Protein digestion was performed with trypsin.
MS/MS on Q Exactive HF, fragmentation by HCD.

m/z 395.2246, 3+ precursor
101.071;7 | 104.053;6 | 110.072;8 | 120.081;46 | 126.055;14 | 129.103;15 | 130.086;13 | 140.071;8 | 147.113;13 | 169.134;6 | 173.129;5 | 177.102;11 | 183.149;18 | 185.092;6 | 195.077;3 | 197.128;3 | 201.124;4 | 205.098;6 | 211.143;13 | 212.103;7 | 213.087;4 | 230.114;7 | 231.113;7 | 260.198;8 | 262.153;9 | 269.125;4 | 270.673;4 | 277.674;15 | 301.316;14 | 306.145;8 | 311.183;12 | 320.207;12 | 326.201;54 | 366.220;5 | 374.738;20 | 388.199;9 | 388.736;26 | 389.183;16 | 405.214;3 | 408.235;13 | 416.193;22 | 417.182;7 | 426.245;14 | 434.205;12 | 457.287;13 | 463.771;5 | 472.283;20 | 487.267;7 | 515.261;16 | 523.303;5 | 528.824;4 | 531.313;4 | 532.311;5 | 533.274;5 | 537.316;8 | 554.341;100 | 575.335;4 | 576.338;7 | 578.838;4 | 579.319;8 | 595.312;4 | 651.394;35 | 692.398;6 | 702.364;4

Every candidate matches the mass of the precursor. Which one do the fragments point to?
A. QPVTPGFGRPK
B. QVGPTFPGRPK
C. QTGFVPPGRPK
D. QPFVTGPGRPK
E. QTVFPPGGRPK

Pick C, QTGFVPPGRPK.

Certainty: almost certain, 99%
Fragment matches:
554.341	y5
326.201	y6++
120.081	imm. F
651.394	y6
416.193	b4-H2O
515.261	b5-H2O
129.103	y1-H2O
277.674	y5++
457.287	y4
147.113	y1
130.086	y1-NH3
408.235	int(PPGR)
434.205	b4
311.183	int(PGR)
177.102	int(GF-CO)
306.145	int(TGF)
537.316	y5-NH3
230.114	b2
417.182	b4-NH3
101.071	a1
212.103	b2-H2O
169.134	int(VP-CO)
205.098	int(GF)
533.274	b5
269.125	b3-H2O
213.087	b2-NH3
405.214	int(TGFV)
197.128	int(VP)